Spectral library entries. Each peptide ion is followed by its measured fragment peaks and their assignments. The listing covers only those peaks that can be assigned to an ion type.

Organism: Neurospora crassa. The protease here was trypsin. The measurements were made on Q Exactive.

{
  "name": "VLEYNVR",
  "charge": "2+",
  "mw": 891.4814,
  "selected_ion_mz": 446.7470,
  "peaks": {"102.0560": [9, "imm. E"], "112.0880": [26, "imm. R-17"], "136.0760": [28, "imm. Y"], "157.1090": [10, "y1-18"], "158.0930": [22, "y1-17"], "175.1190": [100, "y1"], "185.1650": [43, "a2"], "213.1610": [12, "b2"], "274.1880": [9, "y2"], "551.2950": [22, "y4"], "680.3350": [43, "y5"], "793.4180": [17, "y6"]}
}
Estimated probability: 99%